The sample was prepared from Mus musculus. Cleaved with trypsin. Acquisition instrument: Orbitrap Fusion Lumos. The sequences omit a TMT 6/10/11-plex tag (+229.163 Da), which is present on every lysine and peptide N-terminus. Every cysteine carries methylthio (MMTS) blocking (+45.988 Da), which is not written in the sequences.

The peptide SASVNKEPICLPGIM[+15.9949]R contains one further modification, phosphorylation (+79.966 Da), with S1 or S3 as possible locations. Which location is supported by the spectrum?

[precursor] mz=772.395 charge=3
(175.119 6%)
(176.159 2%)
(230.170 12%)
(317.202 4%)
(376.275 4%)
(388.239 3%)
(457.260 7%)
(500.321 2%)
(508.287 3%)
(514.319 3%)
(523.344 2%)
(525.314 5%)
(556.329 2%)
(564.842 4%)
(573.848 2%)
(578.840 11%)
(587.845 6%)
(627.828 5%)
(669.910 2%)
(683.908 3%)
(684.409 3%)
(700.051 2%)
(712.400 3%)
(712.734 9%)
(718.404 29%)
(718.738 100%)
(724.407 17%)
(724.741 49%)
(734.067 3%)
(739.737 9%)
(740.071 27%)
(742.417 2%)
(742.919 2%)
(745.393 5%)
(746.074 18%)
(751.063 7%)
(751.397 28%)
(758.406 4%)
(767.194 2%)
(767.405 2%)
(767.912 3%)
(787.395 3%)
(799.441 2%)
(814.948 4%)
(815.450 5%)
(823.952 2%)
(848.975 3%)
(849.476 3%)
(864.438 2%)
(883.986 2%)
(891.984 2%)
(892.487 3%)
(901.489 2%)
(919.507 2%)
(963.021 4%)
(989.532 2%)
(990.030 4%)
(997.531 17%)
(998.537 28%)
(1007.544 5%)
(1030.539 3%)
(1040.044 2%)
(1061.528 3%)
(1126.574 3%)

The site is S3, and the peptide is written SAS[+79.9663]VNKEPICLPGIM[+15.9949]R. The assignment to S3 agrees with b1 at 317.202 and b2 at 388.239, while the assignment to S1 does not.

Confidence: near certain
Assigned peaks: y1 175.119 | y9 1061.528 | b1 317.202 | b2 388.239 | b7(2+) 627.828 | y5-CH4SO 525.314 | y7-CH4SO 787.395 | y9-CH4SO 997.531 | y10-CH4SO 1126.574 | b3-H3PO4 457.260 | b4-H3PO4 556.329 | b6-H3PO4(2+) 514.319 | b7-H3PO4(2+) 578.840 | b9-H3PO4(2+) 683.908 | b10-H3PO4(2+) 758.406 | b11-H3PO4(2+) 814.948 | b13-H3PO4(2+) 891.984 | parent-H3PO4(3+) 739.737 | parent-CH4SO(3+) 751.063 | tag ion 230.170 | b9-H3PO4(2+) M+1 684.409 | b11-H3PO4(2+) M+1 815.450 | b13-H3PO4(2+) M+1 892.487